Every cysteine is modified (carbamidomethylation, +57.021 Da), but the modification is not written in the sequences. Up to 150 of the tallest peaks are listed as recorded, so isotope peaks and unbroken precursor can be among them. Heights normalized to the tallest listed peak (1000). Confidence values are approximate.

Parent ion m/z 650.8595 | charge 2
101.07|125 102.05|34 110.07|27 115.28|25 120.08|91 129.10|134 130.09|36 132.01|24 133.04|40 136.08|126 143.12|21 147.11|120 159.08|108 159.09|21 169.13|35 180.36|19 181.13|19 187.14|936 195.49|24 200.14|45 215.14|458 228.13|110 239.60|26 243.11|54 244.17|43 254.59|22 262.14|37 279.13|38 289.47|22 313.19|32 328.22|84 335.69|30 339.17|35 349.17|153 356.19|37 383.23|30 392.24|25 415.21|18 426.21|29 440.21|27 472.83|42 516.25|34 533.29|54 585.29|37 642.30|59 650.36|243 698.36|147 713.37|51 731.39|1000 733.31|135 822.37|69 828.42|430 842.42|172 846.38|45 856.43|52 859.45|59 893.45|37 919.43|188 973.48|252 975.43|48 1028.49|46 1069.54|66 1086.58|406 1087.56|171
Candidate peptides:
1. TILNQPTALSDK (0.99)
Mods: none
Molecular formula: C56H97N15O20
Matched intensity: 61%
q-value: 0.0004
Protein's organism: Paramecium tetraurelia
Residues whose order the peaks leave open: T1-I2, P6-T7, A8-L9
Peak labels:
immonium Q	101.07
y(1)-H2O	129.10
y(1)-NH3	130.09
y(1)	147.11
a(2)	187.14
internal LN-CO	200.14
b(2)	215.14
internal LN	228.13
internal NQ	243.11
y(2)	262.14
b(3)	328.22
y(3)	349.17
internal LNQ	356.19
internal PTAL	383.23
y(5)	533.29
internal PTALSD	585.29
y(7)	731.39
y(8)-NH3	842.42
y(8)	859.45
y(9)	973.48
y(10)-NH3	1069.54
y(10)	1086.58

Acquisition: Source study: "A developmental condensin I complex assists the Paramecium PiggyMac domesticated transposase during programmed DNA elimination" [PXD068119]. Derived from Paramecium tetraurelia. For digestion, trypsin was used. Instrument: timsTOF Pro 2.